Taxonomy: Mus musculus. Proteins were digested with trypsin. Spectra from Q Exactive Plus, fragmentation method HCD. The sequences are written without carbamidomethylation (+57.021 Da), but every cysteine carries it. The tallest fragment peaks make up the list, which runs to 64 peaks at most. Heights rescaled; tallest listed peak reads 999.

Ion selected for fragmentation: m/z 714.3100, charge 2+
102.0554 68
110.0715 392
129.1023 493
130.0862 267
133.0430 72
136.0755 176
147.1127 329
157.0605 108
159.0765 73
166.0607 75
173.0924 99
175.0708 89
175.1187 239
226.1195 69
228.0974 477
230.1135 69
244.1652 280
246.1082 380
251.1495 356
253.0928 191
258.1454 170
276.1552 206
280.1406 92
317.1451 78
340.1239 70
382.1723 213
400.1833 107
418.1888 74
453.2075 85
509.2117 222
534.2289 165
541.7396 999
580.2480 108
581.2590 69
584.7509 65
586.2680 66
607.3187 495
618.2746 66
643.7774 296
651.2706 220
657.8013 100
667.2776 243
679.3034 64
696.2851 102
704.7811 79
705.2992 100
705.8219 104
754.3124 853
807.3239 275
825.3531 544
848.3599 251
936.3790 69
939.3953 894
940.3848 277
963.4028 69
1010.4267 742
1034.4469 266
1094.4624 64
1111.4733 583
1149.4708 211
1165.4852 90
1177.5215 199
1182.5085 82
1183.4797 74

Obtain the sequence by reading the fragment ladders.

With m/z 714.3100 and charge 2+, the precursor has a neutral mass of 1426.605 Da.

The y series is read from the C-terminus and starts from water plus a proton (19.018):
y1 175.1187: +156.1009 = R
y ion 509.2117: +334.0930 = unidentified residues
y ion 580.2480: +71.0363 = A
y ion 667.2776: +87.0296 = S
y ion 754.3124: +87.0348 = S
y ion 825.3531: +71.0407 = A
y ion 939.3953: +114.0422 = N
y ion 1010.4267: +71.0314 = A
y ion 1111.4733: +101.0466 = T
y ion 1182.5085: +71.0352 = A
Remainder from the last y ion to MH+: 245.10 = unidentified residues

b ladder, read from the N-terminal end, beginning with a proton (1.007):
b2 175.0708: +174.0635 = possibly S + S
b3 246.1082: +71.0374 = A
b4 317.1451: +71.0369 = A
b5 418.1888: +101.0437 = T
b ion 848.3599: +430.1711 = unidentified residues

Putting the steps together: <gap 174.0635>AATANASSA<gap 334.0930>R. This is not a full sequence.

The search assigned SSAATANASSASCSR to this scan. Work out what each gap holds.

SS weighs 174.064, for the gap of 174.0635.
SC[+57.0215]S weighs 334.095, for the gap of 334.0930.
Calculated mass 1426.611 Da; observed 1426.605 Da.

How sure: 99%
Marked peaks: 175.1187 y1 | 509.2117 y4 | 580.2480 y5 | 667.2776 y6 | 754.3124 y7 | 825.3531 y8 | 939.3953 y9 | 1010.4267 y10 | 1111.4733 y11 | 1182.5085 y12 | 175.0708 b2 | 246.1082 b3 | 317.1451 b4 | 418.1888 b5 | 848.3599 b10 | 1094.4624 y11-NH3 | 1165.4852 y12-NH3 | 618.2746 y13-H2O²⁺ | 157.0605 b2-H2O | 228.0974 b3-H2O | 400.1833 b5-H2O | 705.2992 parent-H2O²⁺ | 159.0765 int SA | 173.0924 int AT | 230.1135 int SAA | 133.0430 Imm-C(cam)